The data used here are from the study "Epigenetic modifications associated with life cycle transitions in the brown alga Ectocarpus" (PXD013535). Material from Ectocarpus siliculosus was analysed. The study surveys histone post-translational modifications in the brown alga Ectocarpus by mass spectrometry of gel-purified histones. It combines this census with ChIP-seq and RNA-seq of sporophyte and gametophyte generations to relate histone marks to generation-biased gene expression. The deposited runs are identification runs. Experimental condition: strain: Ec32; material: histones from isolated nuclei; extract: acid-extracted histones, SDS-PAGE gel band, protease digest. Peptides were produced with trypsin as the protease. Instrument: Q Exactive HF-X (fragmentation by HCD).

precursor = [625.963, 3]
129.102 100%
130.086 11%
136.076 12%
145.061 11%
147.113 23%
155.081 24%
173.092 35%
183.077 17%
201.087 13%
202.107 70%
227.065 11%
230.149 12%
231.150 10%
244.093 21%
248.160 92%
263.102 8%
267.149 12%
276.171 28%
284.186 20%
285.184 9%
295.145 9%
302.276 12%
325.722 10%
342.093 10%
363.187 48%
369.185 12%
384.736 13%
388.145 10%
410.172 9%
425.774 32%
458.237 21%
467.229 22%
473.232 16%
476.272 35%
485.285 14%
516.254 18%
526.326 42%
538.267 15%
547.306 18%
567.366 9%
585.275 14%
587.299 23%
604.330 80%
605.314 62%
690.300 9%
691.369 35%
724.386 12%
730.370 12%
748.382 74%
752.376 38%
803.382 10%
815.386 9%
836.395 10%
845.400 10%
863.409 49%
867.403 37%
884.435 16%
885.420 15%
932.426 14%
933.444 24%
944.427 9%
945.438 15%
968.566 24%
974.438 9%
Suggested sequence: EAFKFFDQDGSGAIDTK [secure, 99%]
Cleavages seen: 11 of 16; Protein: Calmodulin (Esi_0019_0013, D8LH46); Taxon: Ectocarpus siliculosus; Neutral mass: 1874.867 Da; Order not shown by the fragments: E1-A2, F3-D7
Fragment assignments: 129.102 y1-18; 248.160 y2; 604.330 y6; 748.382 y8; 605.314 b5-18; 863.409 y9; 363.187 y3; 752.376 b6-18; 867.403 b7-18; 476.272 y4; 173.092 a2; 691.369 y7; 276.171 internal FK; 587.299 y6-17; 147.113 y1; 244.093 internal DQ; 458.237 b4-18; 547.306 y5; 183.077 b2-18; 538.267 internal KFFD; 885.420 b7; 201.087 b2; 730.370 y8-18; 267.149 internal FF-28; 230.149 y2-18; 145.061 internal GS; 130.086 y1-17; 845.400 y9-18; 388.145 internal QDGS; 974.438 y10-17; 410.172 internal FFD; 295.145 internal FF; 263.102 internal FD